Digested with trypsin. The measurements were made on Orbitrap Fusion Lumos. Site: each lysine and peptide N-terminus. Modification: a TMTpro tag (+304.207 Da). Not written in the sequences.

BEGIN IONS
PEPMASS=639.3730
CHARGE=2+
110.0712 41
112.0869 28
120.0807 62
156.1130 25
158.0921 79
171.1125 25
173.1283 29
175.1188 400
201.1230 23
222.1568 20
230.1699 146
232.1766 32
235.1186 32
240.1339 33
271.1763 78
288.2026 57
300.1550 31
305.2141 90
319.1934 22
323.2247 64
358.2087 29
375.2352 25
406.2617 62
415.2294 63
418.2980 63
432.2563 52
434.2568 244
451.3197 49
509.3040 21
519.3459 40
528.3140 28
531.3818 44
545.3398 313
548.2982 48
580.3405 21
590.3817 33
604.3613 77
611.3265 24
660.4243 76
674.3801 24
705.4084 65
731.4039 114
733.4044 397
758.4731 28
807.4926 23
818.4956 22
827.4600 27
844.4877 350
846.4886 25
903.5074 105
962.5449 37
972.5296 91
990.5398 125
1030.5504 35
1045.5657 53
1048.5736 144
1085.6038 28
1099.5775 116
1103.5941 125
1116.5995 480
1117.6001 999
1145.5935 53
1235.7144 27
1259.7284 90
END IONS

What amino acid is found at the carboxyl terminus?
That is arginine (R).

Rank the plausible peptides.
ELGELGSLR, probability 99%

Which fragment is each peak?
112.0869 R-NH3 immonium; 158.0921 y1-NH3; 171.1125 int. LG; 173.1283 int. SL-CO; 175.1188 y1; 201.1230 int. SL; 271.1763 y2-NH3; 288.2026 y2; 300.1550 int. LGE; 305.2141 tag ion; 358.2087 y3-NH3; 375.2352 y3; 406.2617 a1; 415.2294 y4-NH3; 432.2563 y4; 434.2568 b1; 519.3459 a2; 528.3140 y5-NH3; 545.3398 y5; 604.3613 b3; 674.3801 y6; 705.4084 a4; 731.4039 y7; 733.4044 b4; 818.4956 a5; 827.4600 y8-NH3; 844.4877 y8; 846.4886 b5; 903.5074 b6; 962.5449 a7; 972.5296 b7-H2O; 990.5398 b7